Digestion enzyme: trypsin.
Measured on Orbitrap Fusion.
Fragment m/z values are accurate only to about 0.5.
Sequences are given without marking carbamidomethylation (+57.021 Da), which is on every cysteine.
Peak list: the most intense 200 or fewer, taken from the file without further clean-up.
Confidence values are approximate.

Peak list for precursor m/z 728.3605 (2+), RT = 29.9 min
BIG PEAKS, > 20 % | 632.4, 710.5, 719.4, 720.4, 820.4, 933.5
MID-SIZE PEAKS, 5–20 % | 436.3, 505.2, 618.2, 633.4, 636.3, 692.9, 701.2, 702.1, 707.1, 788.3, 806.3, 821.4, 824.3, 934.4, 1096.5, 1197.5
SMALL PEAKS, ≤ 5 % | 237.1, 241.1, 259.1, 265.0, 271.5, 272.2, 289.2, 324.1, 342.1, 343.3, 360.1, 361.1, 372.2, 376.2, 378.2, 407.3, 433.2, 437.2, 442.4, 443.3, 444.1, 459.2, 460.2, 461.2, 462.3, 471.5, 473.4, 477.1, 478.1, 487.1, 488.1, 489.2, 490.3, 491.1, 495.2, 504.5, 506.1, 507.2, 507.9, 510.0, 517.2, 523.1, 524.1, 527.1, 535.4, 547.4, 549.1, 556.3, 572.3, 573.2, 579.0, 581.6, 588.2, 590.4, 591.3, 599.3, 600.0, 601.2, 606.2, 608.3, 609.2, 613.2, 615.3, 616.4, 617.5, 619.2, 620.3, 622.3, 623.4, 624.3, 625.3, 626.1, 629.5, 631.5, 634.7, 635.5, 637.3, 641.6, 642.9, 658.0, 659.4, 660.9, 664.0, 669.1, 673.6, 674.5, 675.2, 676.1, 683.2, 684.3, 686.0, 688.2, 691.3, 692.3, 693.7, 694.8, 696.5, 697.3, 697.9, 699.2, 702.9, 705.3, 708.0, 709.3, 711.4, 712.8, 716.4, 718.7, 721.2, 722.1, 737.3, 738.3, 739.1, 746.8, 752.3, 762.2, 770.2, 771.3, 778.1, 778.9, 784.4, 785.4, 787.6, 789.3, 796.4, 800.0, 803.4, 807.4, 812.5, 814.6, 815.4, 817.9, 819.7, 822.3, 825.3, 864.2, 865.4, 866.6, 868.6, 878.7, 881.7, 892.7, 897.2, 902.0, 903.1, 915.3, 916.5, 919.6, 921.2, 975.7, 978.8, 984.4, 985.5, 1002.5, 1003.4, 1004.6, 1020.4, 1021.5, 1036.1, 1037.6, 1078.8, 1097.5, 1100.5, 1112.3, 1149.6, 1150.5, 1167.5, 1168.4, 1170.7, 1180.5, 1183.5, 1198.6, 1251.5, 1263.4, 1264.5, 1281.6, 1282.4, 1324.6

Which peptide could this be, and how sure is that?
* EETYLTSPVFNR - 99%

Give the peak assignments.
[(820.4, "y_7"), (632.4, "y_5"), (933.5, "y_8"), (821.4, "y_7 isotope"), (618.2, "b_5-H2O"), (505.2, "b_4-H2O"), (636.3, "b_5"), (934.4, "y_8 isotope"), (633.4, "y_5 isotope"), (806.3, "b_7-H2O"), (824.3, "b_7"), (436.3, "y_3"), (1096.5, "y_9"), (1197.5, "y_10"), (1097.5, "y_9 isotope"), (342.1, "b_3-H2O"), (523.1, "b_4"), (737.3, "b_6"), (637.3, "b_5 isotope"), (599.3, "y_10++"), (1198.6, "y_10 isotope"), (825.3, "b_7 isotope"), (360.1, "b_3"), (289.2, "y_2"), (506.1, "b_4-H2O isotope"), (608.3, "a_5"), (1020.4, "b_9"), (803.4, "y_7-NH3"), (1021.5, "b_9 isotope"), (738.3, "b_6 isotope"), (437.2, "y_3 isotope"), (361.1, "b_3 isotope"), (524.1, "b_4 isotope")]

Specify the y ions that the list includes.
y2, y3, y5, y7, y8, y9 and y10.

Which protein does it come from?
Trimethylamine methyltransferase (B2M23_02255, A0AAC9QRJ9), residues 420 to 431; number of other genes with the same peptide: 1.

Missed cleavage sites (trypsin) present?
No site was missed.